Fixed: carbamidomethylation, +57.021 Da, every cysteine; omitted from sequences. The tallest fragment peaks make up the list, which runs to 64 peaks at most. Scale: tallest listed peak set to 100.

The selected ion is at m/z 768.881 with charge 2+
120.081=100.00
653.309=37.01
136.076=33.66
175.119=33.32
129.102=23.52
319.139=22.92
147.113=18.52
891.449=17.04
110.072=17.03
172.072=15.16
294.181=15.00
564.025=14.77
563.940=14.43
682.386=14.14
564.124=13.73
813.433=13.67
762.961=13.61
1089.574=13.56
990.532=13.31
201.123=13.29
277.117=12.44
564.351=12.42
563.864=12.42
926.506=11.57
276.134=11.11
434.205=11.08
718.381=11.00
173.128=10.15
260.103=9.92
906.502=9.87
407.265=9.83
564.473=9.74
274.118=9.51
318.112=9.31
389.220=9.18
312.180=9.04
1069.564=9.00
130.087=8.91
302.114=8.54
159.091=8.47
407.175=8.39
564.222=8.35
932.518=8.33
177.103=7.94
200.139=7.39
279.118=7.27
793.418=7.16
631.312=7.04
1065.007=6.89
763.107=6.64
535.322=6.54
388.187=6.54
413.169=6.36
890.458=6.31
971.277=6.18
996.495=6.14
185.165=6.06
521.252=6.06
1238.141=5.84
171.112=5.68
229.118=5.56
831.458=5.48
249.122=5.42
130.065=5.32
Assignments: {"F immonium": 120.081, "Y immonium": 136.076, "y1-H2O": 129.102, "b3": 319.139, "y1": 147.113, "b2": 172.072, "y2": 294.181, "y5": 682.386, "y6": 813.433, "y8": 1089.574, "y7": 926.506, "y3": 407.265, "int(FQL)": 389.220, "y1-NH3": 130.087, "b3-NH3": 302.114, "int(MFQ)": 407.175, "y4": 535.322}
Likeliest peptide: NGFEYLMFQLFK
Certainty: near certain, 99%
Next best: none
PTMs: none
Chemical formula: C75H105N15O18S
Monoisotopic mass: 1535.7483 Da
Explained intensity: 41%
Bond coverage: 10 of 11
Protein: Signal recognition particle receptor subunit beta (JEQ12_001804, A0A836AQP3)
Order not fixed by the main ion series: N1-G2

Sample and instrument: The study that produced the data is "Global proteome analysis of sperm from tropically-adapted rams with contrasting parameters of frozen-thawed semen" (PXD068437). The biological material was derived from Ovis aries. Sample conditions: strain: hair sheep. The protease here was trypsin. The measurements were made on Q Exactive Plus.